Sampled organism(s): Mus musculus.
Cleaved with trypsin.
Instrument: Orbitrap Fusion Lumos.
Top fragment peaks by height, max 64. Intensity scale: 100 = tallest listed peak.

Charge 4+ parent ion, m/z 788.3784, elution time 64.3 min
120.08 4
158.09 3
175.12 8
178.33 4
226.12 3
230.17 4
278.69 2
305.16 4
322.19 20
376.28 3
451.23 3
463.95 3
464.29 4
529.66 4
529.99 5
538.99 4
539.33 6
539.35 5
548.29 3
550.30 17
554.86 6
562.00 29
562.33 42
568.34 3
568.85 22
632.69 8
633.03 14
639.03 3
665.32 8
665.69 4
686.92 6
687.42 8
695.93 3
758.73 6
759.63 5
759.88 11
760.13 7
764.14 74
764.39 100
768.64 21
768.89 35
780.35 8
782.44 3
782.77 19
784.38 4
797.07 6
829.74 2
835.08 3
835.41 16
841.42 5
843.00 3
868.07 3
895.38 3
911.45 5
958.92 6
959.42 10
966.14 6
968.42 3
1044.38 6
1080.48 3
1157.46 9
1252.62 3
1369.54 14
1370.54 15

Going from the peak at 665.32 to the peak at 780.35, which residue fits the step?
Between the peaks lies a gap of 115.03, matching aspartate (D), for which the residue mass is 115.03.

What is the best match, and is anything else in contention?
(+229.16)-VARPQILEPRPQS(+79.97)PDLC(+45.99)DDDVEFR (prob. 0.99)

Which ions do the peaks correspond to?
120.08 -> F immonium, 158.09 -> y1-NH3, 175.12 -> y1, 226.12 -> y3^2, 230.17 -> whole tag, 278.69 -> b3^2, 305.16 -> y2-NH3, 322.19 -> y2, 451.23 -> y3, 463.95 -> b10^3, 464.29 -> b10^3 isotope, 538.99 -> b12^3, 539.33 -> b12^3 isotope, 539.35 -> b3-NH3, 550.30 -> y4, 568.85 -> b8^2, 665.32 -> y5, 686.92 -> b10-NH3^2, 687.42 -> b10-NH3^2 isotope, 780.35 -> y6, 895.38 -> y7, 958.92 -> y16-H3PO4^2, 959.42 -> y16-H3PO4^2 isotope, 1044.38 -> y8, 1157.46 -> y9, 1369.54 -> y11, 1370.54 -> y11 isotope

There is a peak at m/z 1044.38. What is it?
The peak at m/z 1044.38 is y8: the last 8 residues (CDDDVEFR), charge 1+.

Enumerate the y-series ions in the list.
y1, y2, y3, y4, y5, y6, y7, y8, y9 and y11.

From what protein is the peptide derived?
Septin-4 (Septin4, P28661), residues 56 to 79.

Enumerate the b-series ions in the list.
b3, b8, b10 and b12.